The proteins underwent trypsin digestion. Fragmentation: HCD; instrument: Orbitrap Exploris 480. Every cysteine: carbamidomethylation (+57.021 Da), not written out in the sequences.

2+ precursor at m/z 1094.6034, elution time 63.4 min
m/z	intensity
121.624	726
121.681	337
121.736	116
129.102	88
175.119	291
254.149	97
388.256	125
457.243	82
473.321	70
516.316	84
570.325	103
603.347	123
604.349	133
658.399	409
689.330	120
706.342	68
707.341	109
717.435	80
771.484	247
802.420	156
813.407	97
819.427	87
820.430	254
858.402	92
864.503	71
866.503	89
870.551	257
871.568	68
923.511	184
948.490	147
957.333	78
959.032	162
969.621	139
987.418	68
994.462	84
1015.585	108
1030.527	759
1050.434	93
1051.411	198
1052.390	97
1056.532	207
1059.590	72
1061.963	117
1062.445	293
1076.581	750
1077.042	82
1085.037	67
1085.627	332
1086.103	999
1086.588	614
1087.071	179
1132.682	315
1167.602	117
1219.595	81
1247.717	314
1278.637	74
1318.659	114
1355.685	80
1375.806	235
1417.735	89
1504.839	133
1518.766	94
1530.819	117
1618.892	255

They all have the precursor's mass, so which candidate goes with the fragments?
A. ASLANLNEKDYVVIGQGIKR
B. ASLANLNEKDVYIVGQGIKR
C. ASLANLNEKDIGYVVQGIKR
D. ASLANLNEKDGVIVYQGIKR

Answer: A (ASLANLNEKDYVVIGQGIKR). In terms of matched b and y ions, the counts are 22 for A, 19 for B, 15 for C and 15 for D.

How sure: high, 99%
Assignments: y1 at 175.119, b3-H2O at 254.149, b5 at 457.243, y4 at 473.321, b6 at 570.325, y6 at 658.399, y7 at 771.484, b8 at 813.407, y8 at 870.551, y16++ at 923.511, y17++ at 959.032, y9 at 969.621, y18++ at 1015.585, b10 at 1056.532, precursor-NH3++ at 1086.103, y10 at 1132.682, b11 at 1219.595, y11 at 1247.717, b12 at 1318.659, y12 at 1375.806, b13 at 1417.735, y13 at 1504.839, b14 at 1530.819, y14 at 1618.892